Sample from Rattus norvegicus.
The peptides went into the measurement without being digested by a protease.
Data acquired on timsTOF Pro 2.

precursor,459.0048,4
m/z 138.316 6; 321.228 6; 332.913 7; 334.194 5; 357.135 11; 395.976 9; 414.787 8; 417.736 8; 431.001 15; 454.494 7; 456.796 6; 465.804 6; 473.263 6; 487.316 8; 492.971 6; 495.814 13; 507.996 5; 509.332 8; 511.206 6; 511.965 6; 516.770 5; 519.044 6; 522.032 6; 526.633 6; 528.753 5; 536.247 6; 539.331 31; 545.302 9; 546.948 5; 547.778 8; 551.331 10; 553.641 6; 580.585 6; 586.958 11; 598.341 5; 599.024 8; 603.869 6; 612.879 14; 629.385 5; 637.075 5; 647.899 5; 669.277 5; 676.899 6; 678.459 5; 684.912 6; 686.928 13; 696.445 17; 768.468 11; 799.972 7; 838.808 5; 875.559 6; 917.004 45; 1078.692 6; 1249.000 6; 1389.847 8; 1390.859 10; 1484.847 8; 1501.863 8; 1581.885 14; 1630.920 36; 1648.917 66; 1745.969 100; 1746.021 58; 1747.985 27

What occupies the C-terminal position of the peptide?
The residue is phenylalanine (F).

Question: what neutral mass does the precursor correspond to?
1831.990 Da, calculated as (m/z − 1.00728) × 4.

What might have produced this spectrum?
1. SPDGSPSKSPSKKKKKF [99%]

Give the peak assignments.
{"b4": 357.135, "parent-H2O⁴⁺": 454.494, "y8-NH3²⁺": 487.316, "y13³⁺": 492.971, "y8²⁺": 495.814, "y14³⁺": 511.965, "y9²⁺": 539.331, "y5": 678.459, "y12-NH3²⁺": 686.928, "y7-H2O": 875.559, "parent²⁺": 917.004, "y12": 1389.847, "y12 13C": 1390.859, "y15-H2O": 1630.920, "y15": 1648.917, "y16": 1745.969}

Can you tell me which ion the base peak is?
The signal at m/z 1745.969 is annotated y16: the last 16 residues (PDGSPSKSPSKKKKKF), charge 1+.

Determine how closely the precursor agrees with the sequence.
m/z (calc) = 459.0112; error = -13.9 ppm.

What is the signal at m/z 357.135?
The peak at m/z 357.135 is b4: the first 4 residues (SPDG), charge 1+.